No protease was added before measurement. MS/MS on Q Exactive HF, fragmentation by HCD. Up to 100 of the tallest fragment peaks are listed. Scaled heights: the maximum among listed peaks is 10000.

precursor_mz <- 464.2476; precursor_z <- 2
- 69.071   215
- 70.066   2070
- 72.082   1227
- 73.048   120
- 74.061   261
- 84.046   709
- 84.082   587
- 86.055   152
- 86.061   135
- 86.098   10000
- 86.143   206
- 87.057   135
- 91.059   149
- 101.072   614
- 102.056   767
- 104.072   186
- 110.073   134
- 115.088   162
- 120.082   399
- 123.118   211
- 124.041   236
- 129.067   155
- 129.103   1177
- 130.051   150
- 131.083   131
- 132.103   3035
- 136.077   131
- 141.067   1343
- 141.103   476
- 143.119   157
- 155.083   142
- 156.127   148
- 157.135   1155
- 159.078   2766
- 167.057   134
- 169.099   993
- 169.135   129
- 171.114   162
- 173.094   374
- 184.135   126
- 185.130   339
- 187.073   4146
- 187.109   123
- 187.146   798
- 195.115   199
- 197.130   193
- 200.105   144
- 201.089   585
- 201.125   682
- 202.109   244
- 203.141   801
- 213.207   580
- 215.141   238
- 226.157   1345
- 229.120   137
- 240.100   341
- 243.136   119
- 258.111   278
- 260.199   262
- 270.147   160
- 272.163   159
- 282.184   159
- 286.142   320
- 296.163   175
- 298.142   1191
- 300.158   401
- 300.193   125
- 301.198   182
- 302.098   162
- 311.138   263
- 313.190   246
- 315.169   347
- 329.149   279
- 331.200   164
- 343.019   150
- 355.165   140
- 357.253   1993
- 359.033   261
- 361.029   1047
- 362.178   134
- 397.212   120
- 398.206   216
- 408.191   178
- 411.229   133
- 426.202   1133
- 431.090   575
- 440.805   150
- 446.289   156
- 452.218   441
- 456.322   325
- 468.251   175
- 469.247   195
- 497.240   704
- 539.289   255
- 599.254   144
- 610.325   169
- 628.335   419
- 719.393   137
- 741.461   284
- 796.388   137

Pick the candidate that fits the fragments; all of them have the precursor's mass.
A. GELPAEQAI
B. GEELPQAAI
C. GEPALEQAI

Answer: A (GELPAEQAI). A count of matched b and y ions gives 9 for A, 4 for B and 7 for C.

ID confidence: secure
Peak assignments:
132.103  y1
203.141  y2
331.200  y3
628.335  y6
187.073  b2
300.158  b3
397.212  b4
468.251  b5
796.388  b8
185.130  y2-18
313.190  y3-18
610.325  y6-18
159.078  a2
272.163  a3
141.103  int PA-28
169.099  int PA
173.094  int AE-28
200.105  int QA
201.089  int AE
215.141  int EL-28
240.100  int EQ-18
243.136  int EL
258.111  int EQ
282.184  int LPA
298.142  int PAE
311.138  int AEQ-18
329.149  int AEQ
411.229  int ELPA
426.202  int PAEQ
497.240  int PAEQA
70.066  immonium P
84.046  immonium E-18
86.098  immonium L/I
101.072  immonium Q
102.056  immonium E